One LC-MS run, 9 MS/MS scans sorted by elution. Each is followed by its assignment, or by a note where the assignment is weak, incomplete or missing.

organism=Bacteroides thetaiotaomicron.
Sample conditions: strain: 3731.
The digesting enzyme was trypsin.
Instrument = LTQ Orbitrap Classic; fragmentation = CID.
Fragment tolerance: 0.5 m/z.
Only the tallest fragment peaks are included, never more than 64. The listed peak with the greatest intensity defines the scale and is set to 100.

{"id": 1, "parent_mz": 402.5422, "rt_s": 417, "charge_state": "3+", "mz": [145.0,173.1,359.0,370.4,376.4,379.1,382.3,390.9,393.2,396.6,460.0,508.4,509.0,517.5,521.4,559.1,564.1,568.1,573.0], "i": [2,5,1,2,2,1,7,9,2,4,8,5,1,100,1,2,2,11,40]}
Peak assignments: b2 (173.1) | prec-H2O^3 (396.6) | y8^2 (460.0) | y9-H2O^2 (508.4) | y9^2 (517.5) | y10^2 (568.1)
Top candidate: ATDTTGVRQEK
Conf.: 0.90
Close rivals: none
Molecular formula: C48H84N16O20 | Bonds covered: 3 of 10

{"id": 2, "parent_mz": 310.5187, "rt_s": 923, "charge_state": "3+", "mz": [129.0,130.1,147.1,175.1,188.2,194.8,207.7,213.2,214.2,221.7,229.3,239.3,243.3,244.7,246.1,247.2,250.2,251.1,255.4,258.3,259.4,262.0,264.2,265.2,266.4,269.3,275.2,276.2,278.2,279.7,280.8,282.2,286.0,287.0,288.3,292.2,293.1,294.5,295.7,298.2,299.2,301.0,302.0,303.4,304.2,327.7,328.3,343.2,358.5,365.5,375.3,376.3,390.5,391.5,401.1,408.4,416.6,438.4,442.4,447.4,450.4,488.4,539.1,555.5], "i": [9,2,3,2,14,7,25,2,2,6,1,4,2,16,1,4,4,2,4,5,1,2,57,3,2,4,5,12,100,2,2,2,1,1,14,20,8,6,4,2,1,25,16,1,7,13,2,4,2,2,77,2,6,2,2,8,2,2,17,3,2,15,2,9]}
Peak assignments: y1 (147.1) | y3^2 (188.2) | b4^2 (221.7) | y4^2 (244.7) | y2-H2O (258.3) | y2 (276.2) | b5^2 (278.2) | b6^2 (327.7) | b3 (343.2) | y3 (375.3) | y3+i (376.3) | b4 (442.4) | y4 (488.4) | b5 (555.5)
Top candidate: GREVLVEK
Conf.: 0.99
Close rivals: none
Molecular formula: C40H72N12O13 | Bonds covered: 5 of 7 | From protein: Small ribosomal subunit protein uS12 (rpsL, Q8A472) | Organism: Bacteroides thetaiotaomicron

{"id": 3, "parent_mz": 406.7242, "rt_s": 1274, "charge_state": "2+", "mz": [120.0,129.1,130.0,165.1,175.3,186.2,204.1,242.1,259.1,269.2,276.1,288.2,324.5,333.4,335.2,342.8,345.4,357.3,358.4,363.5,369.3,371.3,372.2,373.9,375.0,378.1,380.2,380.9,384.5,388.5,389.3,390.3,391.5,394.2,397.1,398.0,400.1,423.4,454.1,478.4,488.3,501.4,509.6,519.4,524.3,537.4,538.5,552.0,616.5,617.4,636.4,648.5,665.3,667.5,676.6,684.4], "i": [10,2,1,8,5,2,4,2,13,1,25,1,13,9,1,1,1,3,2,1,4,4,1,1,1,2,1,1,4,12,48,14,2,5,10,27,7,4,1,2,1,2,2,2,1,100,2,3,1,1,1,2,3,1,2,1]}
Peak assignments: immonium F (120.0) | b3-NH3 (259.1) | b3 (276.1) | prec-H2O^2 (398.0) | b4 (423.4) | y4 (537.4) | y4+i (538.5)
Top candidate: GAFFSRK
Conf.: 0.95
Close rivals: none
Molecular formula: C38H57N11O9 | Bonds covered: 2 of 6

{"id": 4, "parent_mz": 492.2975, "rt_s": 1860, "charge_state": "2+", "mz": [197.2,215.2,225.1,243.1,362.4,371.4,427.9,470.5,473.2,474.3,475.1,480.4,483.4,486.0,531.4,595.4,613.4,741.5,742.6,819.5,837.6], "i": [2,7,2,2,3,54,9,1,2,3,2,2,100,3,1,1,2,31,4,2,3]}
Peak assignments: a2 (215.2) | b2 (243.1) | y6-H2O^2 (362.4) | y6^2 (371.4) | y7^2 (427.9) | prec-H2O^2 (483.4) | y6 (741.5) | y6+i (742.6) | b7-H2O (819.5)
Top candidate: EIPIRVEK
Conf.: 0.98
Close rivals: none
Molecular formula: C44H78N12O13 | Bonds covered: 2 of 7

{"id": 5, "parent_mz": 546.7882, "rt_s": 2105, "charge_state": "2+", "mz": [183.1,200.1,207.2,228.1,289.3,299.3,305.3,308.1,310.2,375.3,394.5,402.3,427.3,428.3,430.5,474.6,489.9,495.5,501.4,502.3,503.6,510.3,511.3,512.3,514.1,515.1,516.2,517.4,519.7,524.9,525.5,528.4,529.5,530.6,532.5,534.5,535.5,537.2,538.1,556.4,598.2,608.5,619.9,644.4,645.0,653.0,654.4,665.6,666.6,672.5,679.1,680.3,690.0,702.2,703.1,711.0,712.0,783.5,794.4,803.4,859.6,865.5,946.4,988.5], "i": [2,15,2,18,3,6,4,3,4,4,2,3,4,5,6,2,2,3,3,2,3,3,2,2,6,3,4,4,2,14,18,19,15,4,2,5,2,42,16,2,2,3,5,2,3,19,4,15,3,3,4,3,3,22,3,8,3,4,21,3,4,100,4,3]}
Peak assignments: a2 (200.1) | b2 (228.1) | b3 (299.3) | y2 (310.2) | b4 (428.3) | a6 (528.4) | y4 (537.2) | b6 (556.4) | y5 (608.5) | y6 (665.6) | y6+i (666.6) | b8 (783.5) | y7 (794.4) | y8 (865.5) | b9 (946.4)
Top candidate: NIAEGANLYK
Conf.: 0.99
Close rivals: none
Molecular formula: C48H77N13O16 | Bonds covered: 7 of 9

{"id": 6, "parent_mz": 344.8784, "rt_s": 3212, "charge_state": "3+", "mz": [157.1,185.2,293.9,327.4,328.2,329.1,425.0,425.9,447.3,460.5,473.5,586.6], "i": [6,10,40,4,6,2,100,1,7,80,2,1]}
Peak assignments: a2 (157.1) | b2 (185.2) | y5^2 (293.9) | y7^2 (425.0) | b4 (447.3) | y8^2 (460.5) | y4 (473.5) | y5 (586.6)
Top candidate: IAFDLGLRK
Conf.: 0.99
Close rivals: none
Molecular formula: C48H81N13O12 | Bonds covered: 4 of 8 | From protein: Small ribosomal subunit protein uS11 (rpsK, Q8A4A0) | Organism: Bacteroides thetaiotaomicron

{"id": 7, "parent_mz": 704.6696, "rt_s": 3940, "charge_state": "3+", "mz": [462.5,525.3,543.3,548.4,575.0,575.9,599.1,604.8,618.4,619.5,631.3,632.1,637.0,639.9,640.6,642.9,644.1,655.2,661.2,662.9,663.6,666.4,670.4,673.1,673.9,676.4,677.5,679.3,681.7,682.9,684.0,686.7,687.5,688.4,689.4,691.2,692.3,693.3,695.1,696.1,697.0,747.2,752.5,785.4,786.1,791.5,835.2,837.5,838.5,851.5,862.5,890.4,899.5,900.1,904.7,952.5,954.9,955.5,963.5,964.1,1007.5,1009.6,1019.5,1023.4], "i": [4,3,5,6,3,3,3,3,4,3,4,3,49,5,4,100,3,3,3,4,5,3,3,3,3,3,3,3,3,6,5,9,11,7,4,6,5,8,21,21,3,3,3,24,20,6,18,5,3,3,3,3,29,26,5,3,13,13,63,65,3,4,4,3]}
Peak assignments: b5 (543.3) | y15^3 (642.9) | y5 (679.3) | y12^2 (785.4) | y13^2 (835.2) | y14^2 (899.5) | y15-NH3^2 or y15-H2O^2 (954.9) | b8 or y15^2 (963.5)
Top candidate: SVQEVYQELIEDM[+15.9949]KNDR
Conf.: 0.90
Close rivals: none
Molecular formula: C88H142N24O34S | Bonds covered: 5 of 16

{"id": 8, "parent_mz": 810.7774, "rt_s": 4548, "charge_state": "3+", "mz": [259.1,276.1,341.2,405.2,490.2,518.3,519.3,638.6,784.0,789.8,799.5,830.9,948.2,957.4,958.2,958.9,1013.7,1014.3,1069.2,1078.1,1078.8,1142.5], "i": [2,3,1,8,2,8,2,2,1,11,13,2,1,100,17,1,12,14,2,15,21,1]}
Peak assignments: b2 (276.1) | b3 (405.2) | a4 (490.2) | b4 (518.3) | b4+i (519.3) | y18^2 (957.4) | y19^2 (1013.7) | y20^2 (1078.1) | b20^2 (1078.8)
Top candidate: M[+15.9949]QEIPGVVATETLISLEQSIKK
Conf.: 0.60
Close rivals: other, probability 0.40

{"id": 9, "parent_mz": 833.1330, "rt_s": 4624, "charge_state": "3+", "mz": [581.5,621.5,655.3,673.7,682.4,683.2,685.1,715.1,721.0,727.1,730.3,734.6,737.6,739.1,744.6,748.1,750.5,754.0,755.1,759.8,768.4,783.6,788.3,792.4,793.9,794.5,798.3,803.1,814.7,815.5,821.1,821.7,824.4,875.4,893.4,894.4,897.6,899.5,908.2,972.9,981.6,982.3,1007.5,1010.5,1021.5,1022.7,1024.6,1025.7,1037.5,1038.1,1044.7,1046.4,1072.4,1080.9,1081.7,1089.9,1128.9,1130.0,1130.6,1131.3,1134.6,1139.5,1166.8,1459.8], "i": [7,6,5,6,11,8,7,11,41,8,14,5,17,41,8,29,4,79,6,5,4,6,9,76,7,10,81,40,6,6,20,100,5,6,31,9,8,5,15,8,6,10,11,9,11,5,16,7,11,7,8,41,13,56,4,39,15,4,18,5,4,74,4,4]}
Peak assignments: b12^2 (682.4) | b13-H2O^2 or b13-NH3^2 (730.3) | y13^2 (737.6) | b13^2 (739.1) | b21^3 (798.3) | b14^2 (803.1) | y8-H2O (875.4) | y8 (893.4) | y8+i (894.4) | y16^2 or b16^2 (908.2) | b17-H2O^2 (972.9) | b17^2 (981.6) | b9-NH3 (1007.5) | y9 (1021.5) | y9+i (1022.7) | b9 (1024.6) | b9+i (1025.7) | b18^2 (1046.4) | b19^2 (1089.9) | y20^2 (1128.9) | b20-NH3^2 or b20-H2O^2 (1130.6) | y10 (1134.6) | b20^2 (1139.5)
Top candidate: QLALEKVEIPELLKPLFESVDS
Conf.: 0.99
Close rivals: none
Molecular formula: C115H189N25O36 | Bonds covered: 10 of 21